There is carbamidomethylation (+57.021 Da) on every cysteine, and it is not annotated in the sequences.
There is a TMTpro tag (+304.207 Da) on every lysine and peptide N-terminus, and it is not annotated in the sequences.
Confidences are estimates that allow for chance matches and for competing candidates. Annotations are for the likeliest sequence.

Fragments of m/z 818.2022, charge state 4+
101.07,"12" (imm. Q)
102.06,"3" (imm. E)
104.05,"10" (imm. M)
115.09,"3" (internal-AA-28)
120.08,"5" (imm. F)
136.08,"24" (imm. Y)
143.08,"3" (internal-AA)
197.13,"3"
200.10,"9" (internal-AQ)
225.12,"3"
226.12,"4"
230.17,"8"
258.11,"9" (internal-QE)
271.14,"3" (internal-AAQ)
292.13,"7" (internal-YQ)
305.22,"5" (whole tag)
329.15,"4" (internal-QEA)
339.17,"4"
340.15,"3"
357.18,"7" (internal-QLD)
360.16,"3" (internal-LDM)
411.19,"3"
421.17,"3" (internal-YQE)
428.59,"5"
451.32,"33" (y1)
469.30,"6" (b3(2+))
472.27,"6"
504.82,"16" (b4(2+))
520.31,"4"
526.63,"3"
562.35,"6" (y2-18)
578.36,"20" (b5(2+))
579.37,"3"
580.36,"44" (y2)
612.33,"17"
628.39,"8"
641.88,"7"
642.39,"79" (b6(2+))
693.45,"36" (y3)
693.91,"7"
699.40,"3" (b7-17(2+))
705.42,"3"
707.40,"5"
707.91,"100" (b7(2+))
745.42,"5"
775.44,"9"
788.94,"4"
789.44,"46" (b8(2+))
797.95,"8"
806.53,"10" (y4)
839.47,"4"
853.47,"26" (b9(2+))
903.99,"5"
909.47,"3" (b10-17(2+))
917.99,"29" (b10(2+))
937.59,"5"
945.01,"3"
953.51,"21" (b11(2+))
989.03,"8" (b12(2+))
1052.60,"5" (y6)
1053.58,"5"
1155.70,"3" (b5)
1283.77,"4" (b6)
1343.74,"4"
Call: KAEAFQMYQEAAQLDMLLEK [near certain]
Mods: only the fixed ones
Molecular formula: C128[13C]21H240N28[15N]6O42S2
Calculated mass: 3268.7657 Da
Mass error: +4.3 ppm
Backbone bonds with an ion: 15 of 19
Measured neutral mass: 3268.780 Da
Order not fixed by the main ion series: K1-E3, Q13-L14, D15-M16

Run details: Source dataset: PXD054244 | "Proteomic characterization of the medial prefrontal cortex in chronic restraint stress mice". The sample was sourced from Mus musculus. Conditions of this sample: material: medial prefrontal cortex. The protein sample was treated with trypsin for digestion. Acquisition was done on Orbitrap Fusion Lumos.